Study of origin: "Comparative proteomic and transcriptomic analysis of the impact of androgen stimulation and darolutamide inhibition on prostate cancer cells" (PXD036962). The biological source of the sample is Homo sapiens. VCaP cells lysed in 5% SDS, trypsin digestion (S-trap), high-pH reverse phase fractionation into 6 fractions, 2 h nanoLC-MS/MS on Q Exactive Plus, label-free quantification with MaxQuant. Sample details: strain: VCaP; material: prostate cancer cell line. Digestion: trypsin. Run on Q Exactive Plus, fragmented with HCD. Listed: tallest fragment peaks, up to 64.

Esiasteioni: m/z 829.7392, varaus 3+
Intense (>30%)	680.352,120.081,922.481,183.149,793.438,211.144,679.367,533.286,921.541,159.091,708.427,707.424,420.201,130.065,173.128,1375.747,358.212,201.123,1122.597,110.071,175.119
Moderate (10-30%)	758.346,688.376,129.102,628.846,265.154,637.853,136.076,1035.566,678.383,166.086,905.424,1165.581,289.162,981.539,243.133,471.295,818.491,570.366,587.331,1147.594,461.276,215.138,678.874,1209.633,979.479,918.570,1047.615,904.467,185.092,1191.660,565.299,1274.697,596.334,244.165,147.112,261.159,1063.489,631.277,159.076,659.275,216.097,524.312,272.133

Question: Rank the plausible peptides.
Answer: GETFSHVFGTNTSSLELFLMNR - 0.99

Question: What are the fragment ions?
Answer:
imm. H 110.071
imm. F 120.081
a2 159.076
y1 175.119
y2-17 272.133
y2 289.162
y3 420.201
y4 533.286
b12-17^2+ 631.277
b6 659.275
y5 680.352
b7 758.346
y6 793.438
y7-18 904.467
y7 922.481
y8 1035.566
b10 1063.489
y9 1122.597
y10 1209.633